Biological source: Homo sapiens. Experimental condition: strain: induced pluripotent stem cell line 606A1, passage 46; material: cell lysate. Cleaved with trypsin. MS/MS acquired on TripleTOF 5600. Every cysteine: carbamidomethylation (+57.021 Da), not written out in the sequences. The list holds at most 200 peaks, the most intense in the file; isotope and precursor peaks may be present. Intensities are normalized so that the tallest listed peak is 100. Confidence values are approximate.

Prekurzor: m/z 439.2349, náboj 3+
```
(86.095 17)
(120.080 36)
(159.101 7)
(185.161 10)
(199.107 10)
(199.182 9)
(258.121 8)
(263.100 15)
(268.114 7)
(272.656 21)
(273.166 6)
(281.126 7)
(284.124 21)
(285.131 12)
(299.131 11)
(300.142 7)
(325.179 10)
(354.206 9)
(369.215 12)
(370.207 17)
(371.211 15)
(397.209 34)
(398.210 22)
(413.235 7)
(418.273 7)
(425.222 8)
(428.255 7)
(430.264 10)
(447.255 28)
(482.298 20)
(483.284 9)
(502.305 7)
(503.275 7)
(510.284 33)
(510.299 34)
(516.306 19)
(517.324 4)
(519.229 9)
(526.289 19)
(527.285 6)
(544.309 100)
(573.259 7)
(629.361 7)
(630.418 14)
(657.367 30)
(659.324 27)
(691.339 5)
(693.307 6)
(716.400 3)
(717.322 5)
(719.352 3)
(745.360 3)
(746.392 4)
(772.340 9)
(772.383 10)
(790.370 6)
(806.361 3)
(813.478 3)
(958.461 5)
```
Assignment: IPEGLFDPSNVK
Estimated confidence: 90%
PTMs: none
Theoretical neutral mass: 1314.6820 Da
Intensity explained: 54%
Cleavages seen: 5 of 11
Residues whose order the peaks leave open: I1-G4, S9-K12
Annotation: 544.309 = y5 | 120.080 = F immonium | 397.209 = b4 | 510.299 = b5 | 657.367 = b6 | 447.255 = y4 | 659.324 = y6 | 272.656 = y5 2+ | 284.124 = internal PEG | 482.298 = a5 | 526.289 = y5-H2O | 86.095 = L/I immonium | 263.100 = internal FD | 369.215 = a4 | 772.383 = b7 | 629.361 = a6 | 527.285 = y5-NH3